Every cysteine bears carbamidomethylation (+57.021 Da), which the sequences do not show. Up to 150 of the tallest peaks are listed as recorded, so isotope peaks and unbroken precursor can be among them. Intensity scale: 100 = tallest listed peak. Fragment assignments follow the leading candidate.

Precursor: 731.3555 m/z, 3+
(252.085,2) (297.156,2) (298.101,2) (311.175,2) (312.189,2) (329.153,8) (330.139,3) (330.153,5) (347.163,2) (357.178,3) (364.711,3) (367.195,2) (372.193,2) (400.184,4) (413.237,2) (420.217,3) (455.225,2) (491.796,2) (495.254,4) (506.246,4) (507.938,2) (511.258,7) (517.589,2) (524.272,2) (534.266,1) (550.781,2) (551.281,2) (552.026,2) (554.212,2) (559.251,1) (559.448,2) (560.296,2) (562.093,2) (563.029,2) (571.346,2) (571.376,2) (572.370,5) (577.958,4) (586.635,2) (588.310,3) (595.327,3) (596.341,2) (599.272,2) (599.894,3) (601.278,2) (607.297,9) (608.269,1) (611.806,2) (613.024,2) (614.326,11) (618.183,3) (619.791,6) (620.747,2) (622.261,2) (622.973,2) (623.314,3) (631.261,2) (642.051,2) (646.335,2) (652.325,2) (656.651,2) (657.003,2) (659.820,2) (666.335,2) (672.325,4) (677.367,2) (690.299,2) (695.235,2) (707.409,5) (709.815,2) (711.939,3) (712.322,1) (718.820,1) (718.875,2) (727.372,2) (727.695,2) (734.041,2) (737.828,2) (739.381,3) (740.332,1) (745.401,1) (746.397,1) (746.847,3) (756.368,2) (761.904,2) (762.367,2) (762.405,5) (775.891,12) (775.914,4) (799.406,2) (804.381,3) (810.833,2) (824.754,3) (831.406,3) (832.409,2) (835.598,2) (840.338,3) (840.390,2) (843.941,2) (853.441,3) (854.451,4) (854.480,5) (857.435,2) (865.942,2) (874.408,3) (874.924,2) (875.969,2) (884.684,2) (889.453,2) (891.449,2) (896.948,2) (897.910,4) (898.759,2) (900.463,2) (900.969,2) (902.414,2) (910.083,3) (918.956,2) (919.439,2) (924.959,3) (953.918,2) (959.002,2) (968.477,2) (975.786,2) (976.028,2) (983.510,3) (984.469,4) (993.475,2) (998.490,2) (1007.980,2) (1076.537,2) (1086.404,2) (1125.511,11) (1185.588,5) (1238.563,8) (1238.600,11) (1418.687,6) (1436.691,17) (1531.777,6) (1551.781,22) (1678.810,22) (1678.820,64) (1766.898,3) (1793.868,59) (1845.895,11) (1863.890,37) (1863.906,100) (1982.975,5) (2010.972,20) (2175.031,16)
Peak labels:
  329.153 y2 +FY
  400.184 y3 +A
  756.368 y6 +IEN
  659.820 y11^2
  874.408 b8
  506.246 b9^2 +H
  1125.511 b10 +N
  1238.600 b11 +L
  619.791 b11^2
  1436.691 b13 +PT
  1678.820 b15 +IE
  896.948 b16^2 +N
  1863.906 b17 +A
  2010.972 b18 +F
  840.390 y7-NH3
  993.475 b9-H2O
  1418.687 b13-H2O
  1531.777 b14-H2O
  831.406 b15-NH3^2
  1845.895 b17-H2O
  1982.975 a18
  357.178 int. IEN
Hits:
#1 AM[Oxidation]DRLAEAHNLPTIENAFY (99%)
Modified residues: oxidation on M2; Monoisotopic mass: 2191.0368 Da; Mass error: +3.6 ppm; Share of listed intensity explained: 38%; Cleavages seen: 9 of 18; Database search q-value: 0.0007; Precursor neutral mass: 2191.045 Da; Specificity: one end was not made by the enzyme; Residues the ladder does not order: A1-A8, P12-T13, I14-E15

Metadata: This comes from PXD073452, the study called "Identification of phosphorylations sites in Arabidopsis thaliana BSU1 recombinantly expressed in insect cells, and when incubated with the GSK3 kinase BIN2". The origin of the sample is Arabidopsis thaliana. Protein cleavage by chymotrypsin.